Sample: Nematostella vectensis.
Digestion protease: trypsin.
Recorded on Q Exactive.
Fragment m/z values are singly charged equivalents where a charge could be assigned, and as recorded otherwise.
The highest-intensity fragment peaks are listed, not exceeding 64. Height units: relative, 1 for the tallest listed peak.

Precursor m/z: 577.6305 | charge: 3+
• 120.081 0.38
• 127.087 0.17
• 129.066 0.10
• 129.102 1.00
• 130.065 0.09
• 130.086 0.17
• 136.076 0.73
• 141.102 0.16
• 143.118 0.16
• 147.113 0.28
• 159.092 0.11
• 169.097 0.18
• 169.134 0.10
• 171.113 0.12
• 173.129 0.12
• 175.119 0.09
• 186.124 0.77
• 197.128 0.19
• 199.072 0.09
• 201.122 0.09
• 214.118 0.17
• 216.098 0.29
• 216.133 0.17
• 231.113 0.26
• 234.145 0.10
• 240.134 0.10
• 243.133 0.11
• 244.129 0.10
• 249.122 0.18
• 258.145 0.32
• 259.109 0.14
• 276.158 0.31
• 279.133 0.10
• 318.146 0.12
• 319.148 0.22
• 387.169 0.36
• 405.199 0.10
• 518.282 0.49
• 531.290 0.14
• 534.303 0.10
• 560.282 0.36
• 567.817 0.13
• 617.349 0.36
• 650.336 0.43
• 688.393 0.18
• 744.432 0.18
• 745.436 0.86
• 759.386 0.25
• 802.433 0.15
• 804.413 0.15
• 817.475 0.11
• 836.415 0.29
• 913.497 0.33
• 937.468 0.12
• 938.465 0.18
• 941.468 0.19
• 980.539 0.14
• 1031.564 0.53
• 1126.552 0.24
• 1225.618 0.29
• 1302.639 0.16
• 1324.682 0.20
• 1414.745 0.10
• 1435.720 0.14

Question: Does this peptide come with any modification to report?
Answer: No, none to report.

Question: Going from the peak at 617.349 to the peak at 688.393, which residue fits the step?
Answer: The two peaks differ by 71.044; this matches alanine (A), residue mass 71.037.

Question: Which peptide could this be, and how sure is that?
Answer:
1) NVSKLEEENAVLEEK (prob. 99%)

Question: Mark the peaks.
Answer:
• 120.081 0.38 n/a
• 127.087 0.17 n/a
• 129.066 0.10 n/a
• 129.102 1.00 y1-18
• 130.065 0.09 n/a
• 130.086 0.17 y1-17
• 136.076 0.73 n/a
• 141.102 0.16 n/a
• 143.118 0.16 n/a
• 147.113 0.28 y1
• 159.092 0.11 n/a
• 169.097 0.18 n/a
• 169.134 0.10 n/a
• 171.113 0.12 n/a
• 173.129 0.12 n/a
• 175.119 0.09 n/a
• 186.124 0.77 a2
• 197.128 0.19 n/a
• 199.072 0.09 n/a
• 201.122 0.09 n/a
• 214.118 0.17 b2
• 216.098 0.29 n/a
• 216.133 0.17 n/a
• 231.113 0.26 n/a
• 234.145 0.10 n/a
• 240.134 0.10 n/a
• 243.133 0.11 n/a
• 244.129 0.10 n/a
• 249.122 0.18 n/a
• 258.145 0.32 y2-18
• 259.109 0.14 n/a
• 276.158 0.31 y2
• 279.133 0.10 n/a
• 318.146 0.12 n/a
• 319.148 0.22 n/a
• 387.169 0.36 n/a
• 405.199 0.10 y3
• 518.282 0.49 y4
• 531.290 0.14 n/a
• 534.303 0.10 n/a
• 560.282 0.36 n/a
• 567.817 0.13 n/a
• 617.349 0.36 y5
• 650.336 0.43 n/a
• 688.393 0.18 y6
• 744.432 0.18 n/a
• 745.436 0.86 n/a
• 759.386 0.25 y13^2
• 802.433 0.15 y7
• 804.413 0.15 n/a
• 817.475 0.11 n/a
• 836.415 0.29 n/a
• 913.497 0.33 n/a
• 937.468 0.12 n/a
• 938.465 0.18 n/a
• 941.468 0.19 n/a
• 980.539 0.14 n/a
• 1031.564 0.53 n/a
• 1126.552 0.24 n/a
• 1225.618 0.29 n/a
• 1302.639 0.16 y11
• 1324.682 0.20 n/a
• 1414.745 0.10 n/a
• 1435.720 0.14 n/a

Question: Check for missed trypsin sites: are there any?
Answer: The enzyme failed to cut after K4, giving a count of 1.

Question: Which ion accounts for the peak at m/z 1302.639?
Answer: Identity of m/z 1302.639: y11 - the last 11 residues (LEEENAVLEEK), charge 1+.